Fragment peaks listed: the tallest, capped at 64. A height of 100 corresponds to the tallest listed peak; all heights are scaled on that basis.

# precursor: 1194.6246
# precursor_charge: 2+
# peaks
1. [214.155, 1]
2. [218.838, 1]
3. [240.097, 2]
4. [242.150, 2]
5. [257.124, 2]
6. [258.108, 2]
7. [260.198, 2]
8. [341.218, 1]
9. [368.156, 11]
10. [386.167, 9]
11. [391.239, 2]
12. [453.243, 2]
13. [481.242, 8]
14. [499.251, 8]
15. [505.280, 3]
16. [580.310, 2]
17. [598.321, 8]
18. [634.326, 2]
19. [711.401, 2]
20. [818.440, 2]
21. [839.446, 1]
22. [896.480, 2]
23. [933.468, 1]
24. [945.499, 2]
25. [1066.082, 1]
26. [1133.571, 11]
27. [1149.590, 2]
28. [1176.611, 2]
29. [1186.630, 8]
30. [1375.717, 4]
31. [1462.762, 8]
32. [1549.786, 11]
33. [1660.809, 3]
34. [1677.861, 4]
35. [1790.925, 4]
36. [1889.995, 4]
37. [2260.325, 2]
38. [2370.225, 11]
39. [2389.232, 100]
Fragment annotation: {"internal-QI-CO": 214.155, "b2-H2O+": 240.097, "internal-QI": 242.150, "internal-QQ": 257.124, "b2+": 258.108, "y2+": 260.198, "internal-QIV": 341.218, "b3-H2O+": 368.156, "b3+": 386.167, "y3+": 391.239, "b4-H2O+": 481.242, "b4+": 499.251, "y4+": 505.280, "b5-H2O+": 580.310, "b5+": 598.321, "y5+": 634.326, "b6+": 711.401, "y7+": 818.440, "b7+": 839.446, "y8+": 933.468, "y18++": 945.499, "y20++": 1066.082, "y13+": 1375.717, "y14+": 1462.762, "y15+": 1549.786, "y16-NH3+": 1660.809, "y16+": 1677.861, "y17+": 1790.925, "y18+": 1889.995}
Top hit: EQQIVIQSSGGLSKDAIENMIK
Confidence: confident, 99%
Other contenders: none found
Mods: none
Molecular formula: C101H174N28O36S
Error: -0.8 ppm
Bonds covered: 14 of 21
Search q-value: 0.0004
Protein match: Stress-70 protein, mitochondrial (NEMVEDRAFT_v1g86017, A7RLN7)
Position in protein: 501-522
Measured neutral mass: 2387.235 Da
Order taken from the database: E1-Q2, G10-K14, A16-I17, I21-K22

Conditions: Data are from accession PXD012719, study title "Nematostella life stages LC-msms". Organism(s): Nematostella vectensis. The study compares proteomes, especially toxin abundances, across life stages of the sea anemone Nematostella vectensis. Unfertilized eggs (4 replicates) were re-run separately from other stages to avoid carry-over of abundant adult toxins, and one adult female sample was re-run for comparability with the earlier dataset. The digest was prepared with trypsin. Instrument: Q Exactive. Multiply charged fragments may be listed at their singly charged m/z, since the data were charge-deconvoluted.